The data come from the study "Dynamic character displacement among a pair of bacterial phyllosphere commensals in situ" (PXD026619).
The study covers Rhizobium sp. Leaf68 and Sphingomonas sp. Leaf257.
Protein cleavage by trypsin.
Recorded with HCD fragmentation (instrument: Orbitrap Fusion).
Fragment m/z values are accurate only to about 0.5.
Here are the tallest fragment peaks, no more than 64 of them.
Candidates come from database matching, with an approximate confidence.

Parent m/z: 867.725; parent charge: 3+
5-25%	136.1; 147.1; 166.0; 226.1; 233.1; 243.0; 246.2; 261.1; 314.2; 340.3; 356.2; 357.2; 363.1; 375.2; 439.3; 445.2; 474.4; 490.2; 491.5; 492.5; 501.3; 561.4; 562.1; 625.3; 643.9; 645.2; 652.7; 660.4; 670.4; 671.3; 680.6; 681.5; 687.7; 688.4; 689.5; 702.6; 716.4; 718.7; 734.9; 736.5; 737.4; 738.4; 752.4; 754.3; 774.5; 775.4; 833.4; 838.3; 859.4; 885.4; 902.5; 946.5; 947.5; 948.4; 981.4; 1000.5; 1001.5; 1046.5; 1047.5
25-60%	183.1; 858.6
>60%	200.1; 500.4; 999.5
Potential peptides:
1) AQYSM(ox)QFSHYDEVPQNVADEVK	firm, 98%
Formula: C113H165N29O40S | Source protein: Elongation factor G (fusA, A0A147J999) | Protein positions: 666-687 | Precursor neutral mass: 2600.153 Da
Assignments: imm(Y) (136.1) | y1 (147.1) | b2-NH3 (183.1) | b2 (200.1) | y2 (246.2) | y3-H2O (357.2) | b3 (363.1) | y3 (375.2) | y4 (490.2) | y9 2+ (500.4) | y5 (561.4) | y6 (660.4) | b12 2+ (752.4) | y7 (774.5) | y7 iso1 (775.4) | y8-NH3 (885.4) | y8 (902.5) | y9-H2O (981.4) | y9 (999.5) | y9 iso1 (1000.5)